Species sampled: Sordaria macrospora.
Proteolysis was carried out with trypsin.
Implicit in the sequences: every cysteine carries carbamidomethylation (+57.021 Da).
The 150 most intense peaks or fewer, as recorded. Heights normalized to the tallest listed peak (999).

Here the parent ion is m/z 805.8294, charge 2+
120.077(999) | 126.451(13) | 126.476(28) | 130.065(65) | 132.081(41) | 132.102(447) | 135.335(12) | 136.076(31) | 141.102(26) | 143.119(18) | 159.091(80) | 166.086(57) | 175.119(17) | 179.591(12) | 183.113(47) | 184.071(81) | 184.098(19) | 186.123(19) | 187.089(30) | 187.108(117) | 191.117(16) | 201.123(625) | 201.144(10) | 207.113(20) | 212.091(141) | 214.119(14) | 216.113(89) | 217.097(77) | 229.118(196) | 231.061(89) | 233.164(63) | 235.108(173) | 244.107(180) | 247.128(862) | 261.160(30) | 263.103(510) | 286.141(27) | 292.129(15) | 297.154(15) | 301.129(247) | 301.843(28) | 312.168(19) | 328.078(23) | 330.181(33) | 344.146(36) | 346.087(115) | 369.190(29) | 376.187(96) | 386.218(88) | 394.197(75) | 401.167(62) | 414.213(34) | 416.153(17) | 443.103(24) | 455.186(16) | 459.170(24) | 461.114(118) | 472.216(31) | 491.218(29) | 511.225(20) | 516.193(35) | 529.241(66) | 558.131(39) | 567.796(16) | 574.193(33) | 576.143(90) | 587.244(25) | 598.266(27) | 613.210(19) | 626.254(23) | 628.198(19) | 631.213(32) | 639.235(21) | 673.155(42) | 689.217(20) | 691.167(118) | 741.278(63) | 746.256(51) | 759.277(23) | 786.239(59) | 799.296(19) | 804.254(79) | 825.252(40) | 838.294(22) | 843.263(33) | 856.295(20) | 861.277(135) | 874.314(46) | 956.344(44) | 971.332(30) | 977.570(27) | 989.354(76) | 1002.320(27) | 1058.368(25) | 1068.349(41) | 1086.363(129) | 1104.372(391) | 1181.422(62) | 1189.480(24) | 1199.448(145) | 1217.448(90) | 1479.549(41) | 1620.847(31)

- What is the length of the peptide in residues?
  The peptide is 14 residues long.

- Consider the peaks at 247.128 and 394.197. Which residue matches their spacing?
  Subtraction gives 147.069, which matches the residue mass of phenylalanine (F) (147.068).

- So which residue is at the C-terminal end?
  Leucine or isoleucine, written L/I.

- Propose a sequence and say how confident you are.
  - GWGLDDDDDDLFDI	very strong, 99%

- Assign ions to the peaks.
  132.10: y1
159.09: W immonium
216.11: a2
229.12: y2-H2O
244.11: b2
247.13: y2
286.14: internal GLD
301.13: b3
344.15: internal LDD
346.09: internal DDD
376.19: y3-H2O
386.22: a4
394.20: y3
401.17: internal GLDD
414.21: b4
459.17: internal LDDD
461.11: internal DDDD
472.22: internal WGLD
511.23: b5-H2O
529.24: b5
626.25: b6-H2O
741.28: b7-H2O
874.31: b8
971.33: b9-H2O
989.35: b9
1086.36: b10-H2O
1104.37: b10
1199.45: b11-H2O
1217.45: b11
1479.55: b13